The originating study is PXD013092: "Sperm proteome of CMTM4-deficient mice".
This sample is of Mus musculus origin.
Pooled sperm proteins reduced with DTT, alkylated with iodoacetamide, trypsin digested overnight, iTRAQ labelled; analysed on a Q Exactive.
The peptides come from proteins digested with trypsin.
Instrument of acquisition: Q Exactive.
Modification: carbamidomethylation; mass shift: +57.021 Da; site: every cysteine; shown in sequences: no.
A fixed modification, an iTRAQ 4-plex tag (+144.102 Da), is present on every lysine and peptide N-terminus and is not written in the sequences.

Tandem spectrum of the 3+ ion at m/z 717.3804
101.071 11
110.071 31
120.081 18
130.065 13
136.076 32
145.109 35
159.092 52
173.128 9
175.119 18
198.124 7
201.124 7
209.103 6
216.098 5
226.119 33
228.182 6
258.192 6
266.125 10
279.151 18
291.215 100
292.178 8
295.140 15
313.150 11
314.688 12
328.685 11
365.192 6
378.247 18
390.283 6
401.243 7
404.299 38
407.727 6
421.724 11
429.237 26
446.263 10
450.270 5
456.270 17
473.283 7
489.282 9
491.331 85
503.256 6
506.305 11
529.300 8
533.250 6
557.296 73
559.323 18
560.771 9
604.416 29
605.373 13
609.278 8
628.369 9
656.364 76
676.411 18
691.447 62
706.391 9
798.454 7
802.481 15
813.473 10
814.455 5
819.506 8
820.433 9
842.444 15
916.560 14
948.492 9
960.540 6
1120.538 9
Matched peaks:
| m/z | ion |
|---|---|
| 291.215 | y1 |
| 404.299 | y2 |
| 491.331 | y3 |
| 604.416 | y4 |
| 691.447 | y5 |
| 819.506 | y6 |
| 916.560 | y7 |
| 292.178 | b1 |
| 429.237 | b2 |
| 557.296 | b3 |
| 279.151 | b3^2+ |
| 656.364 | b4 |
| 328.685 | b4^2+ |
| 842.444 | b5 |
| 421.724 | b5^2+ |
| 503.256 | b6^2+ |
| 1120.538 | b7 |
| 560.771 | b7^2+ |
| 802.481 | y6-NH3 |
| 450.270 | y7-NH3^2+ |
| 609.278 | b8-NH3^2+ |
| 401.243 | a2 |
| 529.300 | a3 |
| 628.369 | a4 |
| 173.128 | internal SI-CO |
| 198.124 | internal PQ-CO |
| 201.124 | internal SI |
| 216.098 | internal QS |
| 226.119 | internal PQ |
| 266.125 | internal HQ |
| 295.140 | internal PQS-H2O |
| 313.150 | internal PQS |
| 365.192 | internal HQV |
| 101.071 | immonium Q |
| 110.071 | immonium H |
| 120.081 | immonium F |
| 136.076 | immonium Y |
| 159.092 | immonium W |
| 145.109 | tag ion |
Candidate peptides:
1) FHQVWYDNPQSISLK (confidence 0.99)
Modifications: only the fixed ones | Calculated mass: 2149.1200 Da | Explained intensity: 78% | Bonds covered: 14 of 14 | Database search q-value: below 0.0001 | Protein match: Di-N-acetylchitobiase (Ctbs, Q8R242) | Protein positions: 309-323 | Observed mass: 2149.119 Da | Stretches of unproven order: none